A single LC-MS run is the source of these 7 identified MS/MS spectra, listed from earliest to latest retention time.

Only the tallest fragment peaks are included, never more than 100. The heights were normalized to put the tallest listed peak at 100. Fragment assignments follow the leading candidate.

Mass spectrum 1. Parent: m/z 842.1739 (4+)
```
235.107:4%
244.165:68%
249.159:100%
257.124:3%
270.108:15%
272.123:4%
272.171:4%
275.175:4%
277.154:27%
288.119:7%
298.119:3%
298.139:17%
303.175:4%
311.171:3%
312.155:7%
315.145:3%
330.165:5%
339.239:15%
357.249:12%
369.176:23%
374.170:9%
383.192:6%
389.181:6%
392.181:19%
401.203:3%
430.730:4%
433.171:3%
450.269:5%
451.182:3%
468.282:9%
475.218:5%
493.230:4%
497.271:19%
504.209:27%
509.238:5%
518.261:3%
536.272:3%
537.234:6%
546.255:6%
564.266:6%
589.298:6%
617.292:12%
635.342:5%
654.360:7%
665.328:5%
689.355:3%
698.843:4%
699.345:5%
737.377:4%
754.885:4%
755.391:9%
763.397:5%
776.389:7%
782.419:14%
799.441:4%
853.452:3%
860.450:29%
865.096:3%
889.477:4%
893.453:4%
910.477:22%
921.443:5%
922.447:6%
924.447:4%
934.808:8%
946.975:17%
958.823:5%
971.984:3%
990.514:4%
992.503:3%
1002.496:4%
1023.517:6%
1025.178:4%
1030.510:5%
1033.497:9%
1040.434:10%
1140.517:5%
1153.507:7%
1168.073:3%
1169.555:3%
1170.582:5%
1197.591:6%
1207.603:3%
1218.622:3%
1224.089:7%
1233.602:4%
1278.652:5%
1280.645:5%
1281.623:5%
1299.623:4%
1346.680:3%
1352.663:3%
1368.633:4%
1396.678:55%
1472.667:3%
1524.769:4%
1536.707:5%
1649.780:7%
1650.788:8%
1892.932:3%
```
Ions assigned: 244.165 y2 +PK, 357.249 y3 +I, 635.342 y5 +YD, 763.397 y6 +Q, 860.450 y7 +P, 430.730 y7^2+, 1023.517 y8 +Y, 1170.582 y9 +F, 1299.623 y10 +E, 1396.678 y11 +P, 698.843 y11^2+, 1524.769 y12 +K, 1892.932 y16, 946.975 y16^2+, 1168.073 y19^2+ +WQQ, 934.808 y23^3+, 1030.510 y26^3+ +DTA, 277.154 b2 +YL, 392.181 b3 +D, 493.230 b4 +T, 564.266 b5 +A, 737.377 b12^2+, 339.239 y3-18, 1281.623 y10-18, 1002.496 y17-17^2+, 1224.089 y20-17^2+, 374.170 b3-18, 475.218 b4-18, 546.255 b5-18, 249.159 a2, 536.272 a5, 257.124 QQ internal, 270.108 DTA-18 internal, 272.123 AEA internal, 288.119 DTA internal, 298.139 PAE internal, 312.155 LDT-18 internal, 315.145 WQ internal, 330.165 LDT internal, 369.176 PAEA internal, 389.181 YPQ internal, 401.203 LDTA internal, 468.282 PLKE internal, 497.271 PAEAK internal, 504.209 PQYD internal, 537.234 PEFY internal, 617.292 PQYDI internal, 654.360 PLKEW internal, 782.419 PLKEWQ internal, 699.345 y11^2+ isotope
Best match: YLDTAPLKEWQQPAEAKPEFYPQYDIPK, probability 99%
From protein: Outer membrane protein assembly factor BamC (bamC, B6EJT1); Order not fixed by the main ion series: Y1-L2, P6-E9, W10-Q12, P13-A16, Y24-D25, P27-K28
Likely also present: GLDSNKDQSYFLYTLSSEQVAR (3+, m/z 841.08): 689.355 y6, 776.389 y7, 889.477 y8, 990.514 y9, 1368.633 b12

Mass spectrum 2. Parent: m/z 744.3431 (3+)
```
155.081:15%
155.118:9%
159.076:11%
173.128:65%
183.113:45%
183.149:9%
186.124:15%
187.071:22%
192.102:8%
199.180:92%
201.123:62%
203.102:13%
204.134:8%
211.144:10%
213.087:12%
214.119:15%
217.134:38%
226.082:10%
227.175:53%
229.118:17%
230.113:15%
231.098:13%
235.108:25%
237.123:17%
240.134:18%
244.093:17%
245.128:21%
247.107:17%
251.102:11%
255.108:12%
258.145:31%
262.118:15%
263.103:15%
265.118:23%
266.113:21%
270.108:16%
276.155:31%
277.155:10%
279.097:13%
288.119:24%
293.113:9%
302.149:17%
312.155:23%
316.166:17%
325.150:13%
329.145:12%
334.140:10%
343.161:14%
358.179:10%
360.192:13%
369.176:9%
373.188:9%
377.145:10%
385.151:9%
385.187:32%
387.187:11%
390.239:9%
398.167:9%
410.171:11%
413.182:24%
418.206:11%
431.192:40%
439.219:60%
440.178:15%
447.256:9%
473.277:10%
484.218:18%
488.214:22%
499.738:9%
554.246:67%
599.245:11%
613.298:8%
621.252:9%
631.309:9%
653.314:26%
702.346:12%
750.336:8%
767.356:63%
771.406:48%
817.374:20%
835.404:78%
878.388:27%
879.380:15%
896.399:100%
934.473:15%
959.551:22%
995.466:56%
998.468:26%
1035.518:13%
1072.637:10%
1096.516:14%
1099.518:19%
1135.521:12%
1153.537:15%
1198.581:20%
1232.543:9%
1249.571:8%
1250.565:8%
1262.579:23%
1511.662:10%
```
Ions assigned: 276.155 y2 +EK, 439.219 y3 +Y, 554.246 y4 +D, 653.314 y5 +V, 767.356 y6 +N, 896.399 y7 +E, 995.466 y8 +V, 1096.516 y9 +T, 1153.537 y10 +G, 201.123 b2 +VT, 387.187 b4 +EG, 631.309 b6 +PF, 702.346 b7 +A, 817.374 b8 +D, 258.145 y2-18, 750.336 y6-17, 878.388 y7-18, 879.380 y7-17, 1249.571 y11-18, 1250.565 y11-17, 1511.662 y13-18, 183.113 b2-18, 312.155 b3-18, 369.176 b4-18, 613.298 b6-18, 173.128 a2, 270.108 TEG-18 internal, 288.119 TEG internal, 302.149 GPF internal, 316.166 PFA internal, 325.150 VEN-18 internal, 329.145 NVD internal, 334.140 FAD internal, 343.161 VEN internal, 373.188 GPFA internal, 377.145 DFN internal, 431.192 EGPF internal
Best match: VTEGPFADFNGTVENVDYEK, probability 99%
From protein: Transcription termination/antitermination protein NusG (nusG, B6ENR8); Order not fixed by the main ion series: V1-T2, E3-G4, P5-F6, F9-N10, E19-K20

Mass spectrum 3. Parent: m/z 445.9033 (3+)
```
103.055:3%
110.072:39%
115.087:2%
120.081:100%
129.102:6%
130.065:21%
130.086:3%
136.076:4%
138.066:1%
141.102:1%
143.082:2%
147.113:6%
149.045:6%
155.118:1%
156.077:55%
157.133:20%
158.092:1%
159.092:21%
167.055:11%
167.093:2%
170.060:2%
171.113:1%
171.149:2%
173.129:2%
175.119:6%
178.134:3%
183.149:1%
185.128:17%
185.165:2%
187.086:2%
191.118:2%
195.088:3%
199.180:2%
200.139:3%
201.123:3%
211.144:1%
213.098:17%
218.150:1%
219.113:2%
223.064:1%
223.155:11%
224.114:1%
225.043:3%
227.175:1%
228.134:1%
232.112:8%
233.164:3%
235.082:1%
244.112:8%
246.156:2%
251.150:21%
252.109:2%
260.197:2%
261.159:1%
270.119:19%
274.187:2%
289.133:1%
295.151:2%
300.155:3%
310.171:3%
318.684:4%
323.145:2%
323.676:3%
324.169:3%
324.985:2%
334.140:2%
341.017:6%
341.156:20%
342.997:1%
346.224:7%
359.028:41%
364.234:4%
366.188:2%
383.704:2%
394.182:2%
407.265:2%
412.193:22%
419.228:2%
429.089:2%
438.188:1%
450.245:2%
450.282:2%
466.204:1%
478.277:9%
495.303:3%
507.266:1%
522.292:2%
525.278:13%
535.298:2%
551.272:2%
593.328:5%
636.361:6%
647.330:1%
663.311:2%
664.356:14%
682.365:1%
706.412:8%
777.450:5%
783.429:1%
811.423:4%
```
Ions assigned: 156.077 y1 +H, 213.098 y2 +G, 270.119 y3 +G, 341.156 y4 +A, 412.193 y5 +A, 525.278 y6 +L, 251.150 b2 +HL, 364.234 b3 +L, 478.277 b4 +N, 664.356 b5 +W, 811.423 b6 +F, 138.066 y1-18, 195.088 y2-18, 252.109 y3-18, 323.145 y4-18, 346.224 b3-18, 647.330 b5-17, 323.676 b5-18^2+, 324.169 b5-17^2+, 223.155 a2, 450.282 a4, 636.361 a5, 783.429 a6, 115.087 AA-28 internal, 143.082 AA internal, 157.133 LA-28 internal, 185.128 LA internal, 199.180 LL-28 internal, 200.139 LN-28 internal, 227.175 LL internal, 228.134 LN internal, 233.164 FL-28 internal, 261.159 FL internal, 110.072 imm H, 120.081 imm F, 159.092 imm W
Best match: HLLNWFLAAGGH, probability 99%
From protein: Exported protein (VSAL_I1830, B6ENM2); Order not fixed by the main ion series: H1-L2

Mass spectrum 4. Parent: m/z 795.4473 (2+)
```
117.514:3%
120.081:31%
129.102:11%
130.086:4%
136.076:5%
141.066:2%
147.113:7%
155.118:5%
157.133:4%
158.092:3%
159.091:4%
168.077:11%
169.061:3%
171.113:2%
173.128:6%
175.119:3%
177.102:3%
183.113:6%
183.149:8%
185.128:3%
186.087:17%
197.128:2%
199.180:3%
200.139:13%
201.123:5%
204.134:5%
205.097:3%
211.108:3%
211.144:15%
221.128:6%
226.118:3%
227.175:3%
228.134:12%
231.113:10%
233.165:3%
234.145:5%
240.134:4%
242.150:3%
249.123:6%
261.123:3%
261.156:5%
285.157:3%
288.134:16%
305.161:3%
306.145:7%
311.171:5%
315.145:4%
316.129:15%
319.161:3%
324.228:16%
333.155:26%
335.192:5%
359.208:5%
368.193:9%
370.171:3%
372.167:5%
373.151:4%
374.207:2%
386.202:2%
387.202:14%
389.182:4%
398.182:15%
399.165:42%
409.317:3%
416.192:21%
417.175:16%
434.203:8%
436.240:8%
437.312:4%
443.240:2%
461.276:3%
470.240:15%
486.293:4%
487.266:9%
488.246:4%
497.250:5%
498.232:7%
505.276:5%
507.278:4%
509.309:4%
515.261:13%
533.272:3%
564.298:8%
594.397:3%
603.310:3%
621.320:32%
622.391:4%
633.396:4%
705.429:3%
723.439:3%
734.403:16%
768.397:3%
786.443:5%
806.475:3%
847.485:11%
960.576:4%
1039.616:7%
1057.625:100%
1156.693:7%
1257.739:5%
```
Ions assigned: 147.113 y1 +K, 234.145 y2 +S, 335.192 y3 +T, 436.240 y4 +T, 507.278 y5 +A, 564.298 y6 +G, 621.320 y7 +G, 734.403 y8 +I, 847.485 y9 +L, 960.576 y10 +L, 1057.625 y11 +P, 1156.693 y12 +V, 1257.739 y13 +T, 186.087 b2 +QG, 333.155 b3 +F, 434.203 b4 +T, 533.272 b5 +V, 129.102 y1-18, 130.086 y1-17, 603.310 y7-18, 1039.616 y11-18, 168.077 b2-18, 169.061 b2-17, 315.145 b3-18, 316.129 b3-17, 416.192 b4-18, 417.175 b4-17, 515.261 b5-18, 158.092 a2, 305.161 a3, 505.276 a5, 786.443 prec-18^2+, 171.113 IG internal, 173.128 TV-28 internal, 177.102 GF-28 internal, 183.113 TV-18 internal, 183.149 PL-28 internal, 197.128 VP internal, 199.180 LL-28 internal, 201.123 TV internal, 205.097 GF internal, 211.144 PL internal, 221.128 FT-28 internal, 227.175 LL internal, 228.134 IGG internal, 231.113 FT-18 internal, 249.123 FT internal, 288.134 GFT-18 internal, 306.145 GFT internal, 324.228 PLL internal, 437.312 PLLI internal, 120.081 imm F
Best match: QGFTVPLLIGGATTSK, probability 99%
From protein: Methionine synthase (metH, B6ELR4); Order not fixed by the main ion series: Q1-G2

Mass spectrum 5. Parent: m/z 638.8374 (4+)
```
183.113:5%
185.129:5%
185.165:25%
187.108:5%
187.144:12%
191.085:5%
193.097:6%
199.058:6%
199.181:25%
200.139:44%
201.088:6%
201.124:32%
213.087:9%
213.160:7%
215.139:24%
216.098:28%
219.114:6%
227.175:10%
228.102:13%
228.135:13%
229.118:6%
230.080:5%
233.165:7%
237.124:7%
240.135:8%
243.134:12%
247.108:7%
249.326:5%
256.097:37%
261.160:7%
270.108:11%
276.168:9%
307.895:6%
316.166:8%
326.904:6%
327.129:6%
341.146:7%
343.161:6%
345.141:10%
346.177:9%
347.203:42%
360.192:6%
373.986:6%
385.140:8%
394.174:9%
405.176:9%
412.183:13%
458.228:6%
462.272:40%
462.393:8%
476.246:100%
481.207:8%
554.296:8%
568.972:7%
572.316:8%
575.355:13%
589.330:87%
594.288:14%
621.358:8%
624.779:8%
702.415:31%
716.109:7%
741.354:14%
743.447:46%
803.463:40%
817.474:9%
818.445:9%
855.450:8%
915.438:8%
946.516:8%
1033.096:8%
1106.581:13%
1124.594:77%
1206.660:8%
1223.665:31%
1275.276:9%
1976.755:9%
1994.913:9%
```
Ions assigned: 276.168 y2 +TR, 347.203 y3 +A, 476.246 y4 +E, 589.330 y5 +L, 702.415 y6 +L, 803.463 y7 +T, 1124.594 y10 +GTY, 1223.665 y11 +V, 201.124 b2 +SI, 1106.581 y10-18, 183.113 b2-18, 594.288 b7-18, 741.354 b8-18, 185.165 IV-28 internal, 187.144 TL-28 internal, 199.181 LL-28 internal, 200.139 NI-28 internal, 201.088 EA internal, 213.160 IV internal, 215.139 TL internal, 216.098 TN internal, 219.114 AF internal, 227.175 LL internal, 228.135 NI internal, 229.118 ID internal, 233.165 FI-28 internal, 240.135 PAA internal, 243.134 IE internal, 261.160 FI internal, 270.108 DGP internal, 327.129 ETN-18 internal, 341.146 DGPA internal, 345.141 ETN internal, 458.228 IETN internal
Best match: SIDGPAAFIETNIVGTYTLLEATR, probability 90%
From protein: dTDP-glucose 4,6-dehydratase (rmlB, B6EPD7); Order not fixed by the main ion series: S1-I2, D3-I13, G15-Y17, T23-R24

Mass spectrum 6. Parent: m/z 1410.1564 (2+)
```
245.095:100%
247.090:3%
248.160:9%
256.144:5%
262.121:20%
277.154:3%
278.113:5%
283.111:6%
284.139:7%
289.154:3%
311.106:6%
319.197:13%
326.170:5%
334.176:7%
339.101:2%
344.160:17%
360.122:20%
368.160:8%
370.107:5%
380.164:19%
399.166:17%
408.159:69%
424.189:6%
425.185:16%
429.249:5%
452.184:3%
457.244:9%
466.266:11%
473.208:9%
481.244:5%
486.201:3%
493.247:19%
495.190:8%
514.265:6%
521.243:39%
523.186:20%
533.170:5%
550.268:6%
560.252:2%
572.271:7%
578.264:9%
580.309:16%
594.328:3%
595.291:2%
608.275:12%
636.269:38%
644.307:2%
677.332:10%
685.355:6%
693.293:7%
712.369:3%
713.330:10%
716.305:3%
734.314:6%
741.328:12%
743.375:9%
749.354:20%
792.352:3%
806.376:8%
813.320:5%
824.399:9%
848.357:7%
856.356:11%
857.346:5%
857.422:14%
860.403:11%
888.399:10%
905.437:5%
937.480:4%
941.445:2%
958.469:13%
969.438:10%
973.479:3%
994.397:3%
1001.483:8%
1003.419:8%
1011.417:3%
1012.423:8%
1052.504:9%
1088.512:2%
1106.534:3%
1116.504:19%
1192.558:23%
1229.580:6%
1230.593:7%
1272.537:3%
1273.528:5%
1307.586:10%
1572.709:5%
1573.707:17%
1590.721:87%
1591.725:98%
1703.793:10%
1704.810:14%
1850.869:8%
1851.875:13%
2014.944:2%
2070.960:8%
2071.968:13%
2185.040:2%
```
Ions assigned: 248.160 y2 +TK, 319.197 y3 +A, 466.266 y4 +F, 580.309 y5 +N, 743.375 y6 +Y, 857.422 y7 +N, 958.469 y8 +T, 1192.558 y10 +SF, 1307.586 y11 +D, 1590.721 y13 +PW, 1703.793 y14 +I, 1850.869 y15 +F, 2070.960 y17 +GY, 326.170 b3 +IDP, 473.208 b4 +M(ox), 636.269 b5 +Y, 749.354 b6 +L, 806.376 b7 +G, 969.438 b8 +Y, 1116.504 b9 +F, 1229.580 b10 +I, 941.445 y8-17, 1088.512 y9-17, 1572.709 y13-18, 1573.707 y13-17, 572.271 b5-64, 685.355 b6-64, 905.437 b8-64, 1052.504 b9-64, 608.275 a5, 334.176 YLG internal, 360.122 DPM(ox) internal, 368.160 GYF internal, 399.166 PWD internal, 408.159 PM(ox)Y internal, 424.189 M(ox)YL internal, 425.185 YNF internal, 481.244 LGYF internal, 486.201 PWDS internal, 521.243 PM(ox)YL internal, 523.186 DPM(ox)Y internal, 578.264 PM(ox)YLG internal, 734.314 PWDSFT internal, 741.328 PM(ox)YLGY internal, 1230.593 b10 isotope, 1591.725 y13 isotope, 1704.810 y14 isotope, 1851.875 y15 isotope, 2071.968 y17 isotope
Best match: IDPM(ox)YLGYFIPWDSFTNYNFATK, probability 99%
From protein: Putative outer membrane protein (VSAL_I0165, B6EPC2); Order not fixed by the main ion series: I1-P3, P11-W12, S14-F15, T22-K23

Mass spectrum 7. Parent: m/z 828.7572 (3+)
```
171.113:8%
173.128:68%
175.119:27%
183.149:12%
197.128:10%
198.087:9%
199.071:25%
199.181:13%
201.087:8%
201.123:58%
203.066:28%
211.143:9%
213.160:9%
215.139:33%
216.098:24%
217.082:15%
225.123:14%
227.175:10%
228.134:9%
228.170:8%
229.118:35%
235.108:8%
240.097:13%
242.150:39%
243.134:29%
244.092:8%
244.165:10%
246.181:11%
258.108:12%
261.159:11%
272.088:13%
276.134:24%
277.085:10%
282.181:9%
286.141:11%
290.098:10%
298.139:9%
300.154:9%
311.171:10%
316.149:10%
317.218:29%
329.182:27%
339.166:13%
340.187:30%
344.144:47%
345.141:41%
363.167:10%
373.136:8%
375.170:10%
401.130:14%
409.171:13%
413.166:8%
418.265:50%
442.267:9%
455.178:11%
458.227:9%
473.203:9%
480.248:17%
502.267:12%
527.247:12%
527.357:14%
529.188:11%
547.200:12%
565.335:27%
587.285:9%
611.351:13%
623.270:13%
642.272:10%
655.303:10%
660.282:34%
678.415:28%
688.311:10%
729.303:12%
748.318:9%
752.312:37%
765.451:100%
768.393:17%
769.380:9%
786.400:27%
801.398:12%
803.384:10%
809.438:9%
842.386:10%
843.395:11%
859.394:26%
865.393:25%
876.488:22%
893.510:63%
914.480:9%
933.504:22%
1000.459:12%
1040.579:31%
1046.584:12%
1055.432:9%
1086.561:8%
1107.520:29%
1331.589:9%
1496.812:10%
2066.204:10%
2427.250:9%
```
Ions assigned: 246.181 y2 +VK, 317.218 y3 +A, 418.265 y4 +T, 565.335 y5 +F, 678.415 y6 +L, 765.451 y7 +S, 893.510 y8 +Q, 1040.579 y9 +F, 1496.812 y13, 203.066 b2 +SD, 290.098 b3 +S, 547.200 b5 +EQ, 660.282 b6 +L, 1331.589 b12, 228.170 y2-18, 201.123 y4-17^2+, 876.488 y8-17, 272.088 b3-18, 401.130 b4-18, 529.188 b5-18, 642.272 b6-18, 729.303 b7-18, 842.386 b8-18, 311.171 QLS-18 internal, 329.182 QLS internal, 344.144 LDD internal, 345.141 SEQ internal, 363.167 FQS internal, 442.267 QLSL internal, 458.227 SEQL internal, 843.395 b8-18 isotope
Best match: SDSEQLSLQLDDLFQSLFTAVK, probability 99%
From protein: HTH-type transcriptional regulator, AraC family (VSAL_I1191, B6EJL2); Order not fixed by the main ion series: S1-D2, E4-Q5, S7-Q9, L10-D12, V21-K22

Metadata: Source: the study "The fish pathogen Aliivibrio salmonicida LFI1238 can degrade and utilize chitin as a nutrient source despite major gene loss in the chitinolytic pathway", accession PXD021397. The sample was prepared from Aliivibrio salmonicida LFI1238. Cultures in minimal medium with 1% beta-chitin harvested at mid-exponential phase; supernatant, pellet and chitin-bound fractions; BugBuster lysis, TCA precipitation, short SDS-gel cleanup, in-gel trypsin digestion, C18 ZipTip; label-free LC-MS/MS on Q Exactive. Conditions of this sample: strain: LFI1238; medium: minimal medium with 1% beta-chitin as sole carbon source; time: mid-exponential phase. Proteolysis was carried out with trypsin. Spectra were recorded on Q Exactive using HCD fragmentation.